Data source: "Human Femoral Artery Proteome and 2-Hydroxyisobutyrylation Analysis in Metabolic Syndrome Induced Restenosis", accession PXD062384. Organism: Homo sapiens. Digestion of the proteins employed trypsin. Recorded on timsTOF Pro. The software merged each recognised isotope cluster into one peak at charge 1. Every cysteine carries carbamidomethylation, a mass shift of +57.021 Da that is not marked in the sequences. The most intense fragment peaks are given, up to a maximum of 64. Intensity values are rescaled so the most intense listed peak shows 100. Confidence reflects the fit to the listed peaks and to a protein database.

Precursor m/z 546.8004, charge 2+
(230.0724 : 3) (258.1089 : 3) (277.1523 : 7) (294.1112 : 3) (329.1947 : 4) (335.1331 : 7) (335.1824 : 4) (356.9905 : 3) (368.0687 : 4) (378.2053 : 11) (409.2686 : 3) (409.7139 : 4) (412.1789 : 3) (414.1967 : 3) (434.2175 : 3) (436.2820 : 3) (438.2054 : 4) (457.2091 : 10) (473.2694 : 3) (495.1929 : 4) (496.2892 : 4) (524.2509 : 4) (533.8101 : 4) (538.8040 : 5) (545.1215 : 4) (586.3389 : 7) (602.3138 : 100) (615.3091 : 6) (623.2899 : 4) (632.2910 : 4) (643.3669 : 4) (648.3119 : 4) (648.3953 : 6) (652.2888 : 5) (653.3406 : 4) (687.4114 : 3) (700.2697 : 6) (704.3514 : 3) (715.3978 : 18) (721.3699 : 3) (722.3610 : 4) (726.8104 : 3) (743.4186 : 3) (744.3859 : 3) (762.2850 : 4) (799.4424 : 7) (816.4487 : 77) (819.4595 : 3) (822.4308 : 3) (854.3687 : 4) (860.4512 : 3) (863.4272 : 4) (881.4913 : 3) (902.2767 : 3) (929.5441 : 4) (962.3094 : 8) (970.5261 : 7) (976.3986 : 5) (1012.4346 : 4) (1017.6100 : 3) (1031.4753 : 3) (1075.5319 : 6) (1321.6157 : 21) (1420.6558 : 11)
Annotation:
434.2175: y4
602.3138: y6
715.3978: y7
816.4487: y8
929.5441: y9
277.1523: b2
378.2053: b3
473.2694: b4-H2O
799.4424: b8-H2O
Top candidate: YITLPAGTEK
Confidence: 99%
Modified residues: none; Monoisotopic mass: 1091.5863 Da; Precursor mass error: -0.0 ppm; Explained intensity: 48%